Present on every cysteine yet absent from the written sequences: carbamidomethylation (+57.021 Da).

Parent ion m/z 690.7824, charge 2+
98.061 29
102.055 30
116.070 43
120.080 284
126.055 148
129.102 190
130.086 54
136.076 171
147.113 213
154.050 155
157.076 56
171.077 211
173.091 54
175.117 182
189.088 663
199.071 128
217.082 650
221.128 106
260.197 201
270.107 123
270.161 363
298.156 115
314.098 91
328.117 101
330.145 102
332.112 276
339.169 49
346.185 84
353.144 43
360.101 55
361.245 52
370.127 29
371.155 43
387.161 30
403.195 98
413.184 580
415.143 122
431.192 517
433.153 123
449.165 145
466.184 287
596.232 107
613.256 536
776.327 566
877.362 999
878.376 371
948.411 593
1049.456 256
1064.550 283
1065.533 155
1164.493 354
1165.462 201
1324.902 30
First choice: SEDTATYFCMR
Probability correct: 99%
PTMs: only the fixed ones | Molecular formula: C57H85N15O21S2 | Theoretical neutral mass: 1379.5486 Da | Error: +1.2 ppm | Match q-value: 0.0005 | Measured neutral mass: 1379.550 Da | Residues whose order the peaks leave open: S1-E2, C9-M10
Ions assigned: y6 at 877.362; a2 at 189.088; b2 at 217.082; y7 at 948.411; y5 at 776.327; y4 at 613.256; y9 at 1164.493; y3 at 466.184; immonium F at 120.080; b3 at 332.112; y8 at 1049.456; y1 at 175.117; immonium Y at 136.076; y3-17 at 449.165; b2-18 at 199.071; b4 at 433.153; b4-18 at 415.143; y4-17 at 596.232; b3-18 at 314.098; int TA at 173.091; immonium E at 102.055

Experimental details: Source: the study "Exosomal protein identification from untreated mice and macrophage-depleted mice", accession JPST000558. The origin of the sample is Mus musculus. Recorded for this sample: material: plasma-derived exosomes; treatment: untreated. Cleaved with trypsin. The mass spectrometer used for acquisition was Q Exactive.